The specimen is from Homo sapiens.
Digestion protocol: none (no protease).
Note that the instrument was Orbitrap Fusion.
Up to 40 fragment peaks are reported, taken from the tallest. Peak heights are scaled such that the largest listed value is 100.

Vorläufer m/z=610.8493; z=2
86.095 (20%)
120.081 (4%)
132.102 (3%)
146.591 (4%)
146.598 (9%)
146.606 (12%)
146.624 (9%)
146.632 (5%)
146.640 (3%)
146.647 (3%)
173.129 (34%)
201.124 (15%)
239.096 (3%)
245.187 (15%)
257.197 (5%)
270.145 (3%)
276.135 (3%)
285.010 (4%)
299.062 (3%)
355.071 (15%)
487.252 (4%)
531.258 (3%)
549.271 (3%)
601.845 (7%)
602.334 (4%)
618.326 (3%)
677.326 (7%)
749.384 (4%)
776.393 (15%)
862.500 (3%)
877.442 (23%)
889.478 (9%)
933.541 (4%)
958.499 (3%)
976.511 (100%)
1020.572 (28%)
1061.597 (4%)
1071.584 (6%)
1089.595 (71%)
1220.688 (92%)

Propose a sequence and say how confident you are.
SLSADKFQVLL, probability 99%

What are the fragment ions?
132.102	y1
245.187	y2
862.500	y7
933.541	y8
1020.572	y9
201.124	b2
749.384	b7
877.442	b8
976.511	b9
1089.595	b10
270.145	b3-H2O
958.499	b9-H2O
1071.584	b10-H2O
173.129	a2
1061.597	a10
601.845	parent-H2O++
602.334	parent-NH3++
1220.688	parent
276.135	FQ internal
86.095	imm. L/I
120.081	imm. F

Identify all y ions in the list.
y1, y2, y7, y8 and y9.

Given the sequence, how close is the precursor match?
The deviation from the calculated m/z of 610.8479 is +2.3 ppm.

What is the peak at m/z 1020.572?
The peak at m/z 1020.572 comes from y9, that is, the last 9 residues (SADKFQVLL), charge 1+.